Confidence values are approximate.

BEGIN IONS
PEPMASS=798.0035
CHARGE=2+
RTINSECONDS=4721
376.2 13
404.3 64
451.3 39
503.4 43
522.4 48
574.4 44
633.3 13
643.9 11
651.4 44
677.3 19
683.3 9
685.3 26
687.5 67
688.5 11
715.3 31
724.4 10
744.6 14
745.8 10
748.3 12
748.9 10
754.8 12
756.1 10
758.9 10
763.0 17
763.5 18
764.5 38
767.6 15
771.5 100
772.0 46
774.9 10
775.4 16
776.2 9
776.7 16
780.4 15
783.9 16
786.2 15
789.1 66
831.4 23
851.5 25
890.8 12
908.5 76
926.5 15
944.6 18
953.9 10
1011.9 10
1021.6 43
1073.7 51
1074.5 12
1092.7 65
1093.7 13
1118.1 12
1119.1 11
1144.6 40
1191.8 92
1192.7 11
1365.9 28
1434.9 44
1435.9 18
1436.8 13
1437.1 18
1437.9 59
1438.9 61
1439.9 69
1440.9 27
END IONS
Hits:
- (+304.21)-VVALGSLEAK(+304.21) [high, 99%]
PTMs: a TMTpro tag on the N-terminus and a TMTpro tag on K10 | Formula: C60[13C]14H129N13[15N]4O20 | Calculated mass: 1593.9951 Da | Error: -1.7 ppm | Intensity explained: 53% | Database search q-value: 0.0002 | Measured neutral mass: 1593.992 Da | Residues whose order the peaks leave open: none
Peaks accounted for: y1 +K(+304.21) at 451.3; y2 +A at 522.4; y3 +E at 651.4; y4 +L at 764.5; y5 +S at 851.5; y6 +G at 908.5; y7 +L at 1021.6; y8 +A at 1092.7; y9 +V at 1191.8; b1 +(+304.21)-V at 404.3; b2 +V at 503.4; b3 +A at 574.4; b4 +L at 687.5; b5 +G at 744.6; b6 +S at 831.4; b7 +L at 944.6; b8 +E at 1073.7; b9 +A at 1144.6; b7-H2O at 926.5; a1 at 376.2; p-H2O²⁺ at 789.1; b4 isotope at 688.5; b8 isotope at 1074.5; y8 isotope at 1093.7; y9 isotope at 1192.7

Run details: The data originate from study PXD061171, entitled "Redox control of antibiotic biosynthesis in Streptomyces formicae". This sample is of Streptomyces formicae origin. Sample details: material: whole-cell biomass; medium: SFM agar; time: 5 days growth. Digestion: trypsin. The instrument in this experiment was Orbitrap Eclipse; ions were fragmented by CID. Fragment m/z values are accurate only to about 0.5.